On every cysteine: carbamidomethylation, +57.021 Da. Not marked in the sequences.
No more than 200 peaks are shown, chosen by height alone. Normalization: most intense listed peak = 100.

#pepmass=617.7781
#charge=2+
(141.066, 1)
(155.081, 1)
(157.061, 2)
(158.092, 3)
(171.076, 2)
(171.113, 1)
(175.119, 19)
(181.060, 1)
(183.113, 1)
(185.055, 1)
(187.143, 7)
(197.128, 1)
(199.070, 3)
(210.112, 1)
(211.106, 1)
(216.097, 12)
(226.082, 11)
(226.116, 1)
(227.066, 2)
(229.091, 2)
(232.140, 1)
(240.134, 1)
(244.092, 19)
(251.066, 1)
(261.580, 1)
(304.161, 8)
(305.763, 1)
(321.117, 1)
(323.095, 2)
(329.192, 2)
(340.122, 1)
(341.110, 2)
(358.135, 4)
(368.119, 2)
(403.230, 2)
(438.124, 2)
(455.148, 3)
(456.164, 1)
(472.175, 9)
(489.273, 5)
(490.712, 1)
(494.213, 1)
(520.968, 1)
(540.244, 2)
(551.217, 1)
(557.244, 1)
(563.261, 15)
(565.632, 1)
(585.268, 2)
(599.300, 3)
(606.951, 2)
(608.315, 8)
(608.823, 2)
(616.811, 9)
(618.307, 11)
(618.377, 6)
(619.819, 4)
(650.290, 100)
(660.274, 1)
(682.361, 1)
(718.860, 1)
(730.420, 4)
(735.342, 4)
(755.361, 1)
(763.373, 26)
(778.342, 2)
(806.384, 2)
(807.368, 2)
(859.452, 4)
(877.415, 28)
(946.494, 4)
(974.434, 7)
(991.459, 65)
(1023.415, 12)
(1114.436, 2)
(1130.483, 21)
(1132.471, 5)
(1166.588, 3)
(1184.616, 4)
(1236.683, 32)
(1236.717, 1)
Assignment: NENNISCVER - almost certain, 99%
PTMs: only the fixed ones
Formula: C47H79N17O20S
Monoisotopic mass: 1233.5408 Da
Mass error: +0.7 ppm
Share of listed intensity explained: 63%
Termini: one end was not made by the enzyme
Annotated peaks: 175.119: y1, 304.161: y2, 403.230: y3, 563.261: y4, 650.290: y5, 763.373: y6, 877.415: y7, 991.459: y8, 244.092: b2, 358.135: b3, 472.175: b4, 585.268: b5, 158.092: y1-NH3, 974.434: y8-NH3, 226.082: b2-H2O, 227.066: b2-NH3, 340.122: b3-H2O, 341.110: b3-NH3, 455.148: b4-NH3, 216.097: a2, 229.091: internal NN

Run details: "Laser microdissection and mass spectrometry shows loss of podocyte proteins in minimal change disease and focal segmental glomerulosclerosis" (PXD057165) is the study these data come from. This sample is of Homo sapiens origin. Experimental condition: material: kidney glomeruli (laser-microdissected, FFPE biopsy); clinical group: membranous nephropathy. Enzyme: trypsin. What were the spectra measured on? Q Exactive.